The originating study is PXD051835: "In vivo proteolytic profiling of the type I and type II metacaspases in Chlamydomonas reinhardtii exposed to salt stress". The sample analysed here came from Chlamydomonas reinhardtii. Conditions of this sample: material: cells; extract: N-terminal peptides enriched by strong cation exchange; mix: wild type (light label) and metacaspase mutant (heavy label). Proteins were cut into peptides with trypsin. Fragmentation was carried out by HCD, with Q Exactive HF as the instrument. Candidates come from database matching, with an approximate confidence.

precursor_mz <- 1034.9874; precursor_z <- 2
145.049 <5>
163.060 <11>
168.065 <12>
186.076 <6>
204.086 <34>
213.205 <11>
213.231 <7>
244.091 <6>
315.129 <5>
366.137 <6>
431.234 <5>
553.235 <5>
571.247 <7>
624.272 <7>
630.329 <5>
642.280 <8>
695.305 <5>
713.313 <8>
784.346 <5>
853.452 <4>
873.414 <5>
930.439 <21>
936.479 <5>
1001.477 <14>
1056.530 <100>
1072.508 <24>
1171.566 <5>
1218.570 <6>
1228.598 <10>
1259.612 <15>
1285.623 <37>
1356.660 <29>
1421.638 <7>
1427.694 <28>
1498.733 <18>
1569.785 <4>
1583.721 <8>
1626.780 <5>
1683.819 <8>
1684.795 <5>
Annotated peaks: {"431.234": "y4", "630.329": "y6 +AQ", "873.414": "y9 +GGE", "930.439": "y10 +G", "1001.477": "y11 +A", "1072.508": "y12 +A", "1171.566": "y13 +V", "1228.598": "y14 +G", "1285.623": "y15 +G", "1356.660": "y16 +A", "1427.694": "y17 +A", "1498.733": "y18 +A", "1569.785": "y19 +A", "1626.780": "y20 +G", "1683.819": "y21 +G", "244.091": "b3 +DAG", "315.129": "b4 +A", "571.247": "b8", "642.280": "b9 +A", "713.313": "b10 +A", "784.346": "b11 +A", "553.235": "b8-H2O", "624.272": "b9-H2O", "695.305": "b10-H2O", "1421.638": "b20-H2O"}
Top hit: DAGAAGGAAAAGGVAAGGGEAQGQAR, very strong
Modifications: none
Theoretical neutral mass: 2067.9682 Da
Protein's organism: Chlamydomonas reinhardtii